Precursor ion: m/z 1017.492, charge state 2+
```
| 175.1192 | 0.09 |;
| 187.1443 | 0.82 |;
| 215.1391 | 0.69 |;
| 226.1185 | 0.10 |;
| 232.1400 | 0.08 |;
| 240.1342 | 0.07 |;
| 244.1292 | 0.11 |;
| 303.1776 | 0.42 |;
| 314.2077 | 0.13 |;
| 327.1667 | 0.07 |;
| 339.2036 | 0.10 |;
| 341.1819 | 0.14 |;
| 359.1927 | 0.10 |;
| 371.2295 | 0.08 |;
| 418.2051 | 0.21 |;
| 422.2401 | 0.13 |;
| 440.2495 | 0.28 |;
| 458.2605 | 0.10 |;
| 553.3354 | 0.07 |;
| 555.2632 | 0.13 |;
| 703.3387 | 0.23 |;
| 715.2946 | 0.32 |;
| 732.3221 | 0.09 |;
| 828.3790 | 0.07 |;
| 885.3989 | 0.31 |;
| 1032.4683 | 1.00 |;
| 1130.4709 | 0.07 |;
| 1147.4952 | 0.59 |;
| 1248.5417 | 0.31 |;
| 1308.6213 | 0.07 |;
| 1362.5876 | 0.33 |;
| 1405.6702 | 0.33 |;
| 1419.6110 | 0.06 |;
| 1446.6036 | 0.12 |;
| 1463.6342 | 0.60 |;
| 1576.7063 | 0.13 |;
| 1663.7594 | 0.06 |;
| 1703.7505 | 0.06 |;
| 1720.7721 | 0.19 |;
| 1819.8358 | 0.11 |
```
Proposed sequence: TIVGSITNTN[Deamidated]FGIC[Carbamidomethyl]HDAGR
Confidence in the match: 99%
PTMs: deamidation on N10 and carbamidomethylation on C14; Calculated monoisotopic mass: 2032.9636 Da; Explained intensity: 87%; Backbone bonds with an ion: 17 of 18; Observed mass: 2032.969 Da
Annotation:
```
| 175.1192 | 0.09 | y1;
| 187.1443 | 0.82 | a2;
| 215.1391 | 0.69 | b2;
| 226.1185 | 0.10 | internal VGS-H2O;
| 232.1400 | 0.08 | y2;
| 240.1342 | 0.07 | unassigned;
| 244.1292 | 0.11 | internal VGS;
| 303.1776 | 0.42 | y3;
| 314.2077 | 0.13 | b3;
| 327.1667 | 0.07 | unassigned;
| 339.2036 | 0.10 | unassigned;
| 341.1819 | 0.14 | unassigned;
| 359.1927 | 0.10 | internal GSIT;
| 371.2295 | 0.08 | b4;
| 418.2051 | 0.21 | y4;
| 422.2401 | 0.13 | unassigned;
| 440.2495 | 0.28 | b5-H2O;
| 458.2605 | 0.10 | b5;
| 553.3354 | 0.07 | b6-H2O;
| 555.2632 | 0.13 | y5;
| 703.3387 | 0.23 | unassigned;
| 715.2946 | 0.32 | y6;
| 732.3221 | 0.09 | y13++;
| 828.3790 | 0.07 | y7;
| 885.3989 | 0.31 | y8;
| 1032.4683 | 1.00 | y9;
| 1130.4709 | 0.07 | y10-NH3;
| 1147.4952 | 0.59 | y10;
| 1248.5417 | 0.31 | y11;
| 1308.6213 | 0.07 | unassigned;
| 1362.5876 | 0.33 | y12;
| 1405.6702 | 0.33 | unassigned;
| 1419.6110 | 0.06 | unassigned;
| 1446.6036 | 0.12 | y13-NH3;
| 1463.6342 | 0.60 | y13;
| 1576.7063 | 0.13 | y14;
| 1663.7594 | 0.06 | y15;
| 1703.7505 | 0.06 | y16-NH3;
| 1720.7721 | 0.19 | y16;
| 1819.8358 | 0.11 | y17
```

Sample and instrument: This one is from Homo sapiens. Experimental condition: clinical group: histologically normal; time: adult; material: pancreas; extract: basic reversed-phase peptide fractionation; method: basic reversed-phase fractionation, LTQ Orbitrap Elite; fraction: 16. Proteins were digested with trypsin. How were the ions fragmented? By HCD.